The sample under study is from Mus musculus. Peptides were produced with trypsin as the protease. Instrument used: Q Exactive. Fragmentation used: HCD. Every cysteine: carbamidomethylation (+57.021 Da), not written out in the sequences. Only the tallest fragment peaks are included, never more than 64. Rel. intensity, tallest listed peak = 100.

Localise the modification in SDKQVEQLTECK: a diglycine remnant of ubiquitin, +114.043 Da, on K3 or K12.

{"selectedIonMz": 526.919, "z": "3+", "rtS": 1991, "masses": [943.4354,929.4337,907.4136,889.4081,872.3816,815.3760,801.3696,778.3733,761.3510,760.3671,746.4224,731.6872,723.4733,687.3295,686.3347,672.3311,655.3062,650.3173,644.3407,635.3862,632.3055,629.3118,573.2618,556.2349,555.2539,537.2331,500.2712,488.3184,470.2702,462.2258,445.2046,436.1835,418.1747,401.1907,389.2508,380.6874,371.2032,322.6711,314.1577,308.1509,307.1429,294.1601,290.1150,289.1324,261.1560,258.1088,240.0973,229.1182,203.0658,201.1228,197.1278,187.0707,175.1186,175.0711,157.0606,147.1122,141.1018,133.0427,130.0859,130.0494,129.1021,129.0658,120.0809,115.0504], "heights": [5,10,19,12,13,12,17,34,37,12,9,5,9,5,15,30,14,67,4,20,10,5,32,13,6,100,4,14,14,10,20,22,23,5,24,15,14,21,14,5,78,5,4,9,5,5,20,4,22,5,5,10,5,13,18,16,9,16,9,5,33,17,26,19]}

Position of the modification: K3. Written out: SDK[+114.0429]QVEQLTECK. ion(s): y2 at 307.1429, y4 at 537.2331 and y5 at 650.3173 | fits: K3 | does not fit: K12.

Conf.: almost certain
Assigned peaks: [(147.11, "y1"), (307.14, "y2"), (436.18, "y3"), (537.23, "y4"), (650.32, "y5"), (778.37, "y6"), (907.41, "y7"), (203.07, "b2"), (445.20, "b3"), (573.26, "b4"), (672.33, "b5"), (801.37, "b6"), (401.19, "b6 2+"), (929.43, "b7"), (129.10, "y1-H2O"), (130.09, "y1-NH3"), (289.13, "y2-H2O"), (290.12, "y2-NH3"), (418.17, "y3-H2O"), (632.31, "y5-H2O"), (760.37, "y6-H2O"), (761.35, "y6-NH3"), (380.69, "y6-H2O 2+"), (889.41, "y7-H2O"), (555.25, "b4-H2O"), (556.23, "b4-NH3"), (655.31, "b5-NH3"), (175.07, "a2"), (201.12, "internal VE-CO"), (229.12, "internal VE"), (240.10, "internal EQ-H2O"), (258.11, "internal EQ"), (371.20, "internal K[+114.0429]Q"), (470.27, "internal K[+114.0429]QV"), (133.04, "imm. C(cam)")]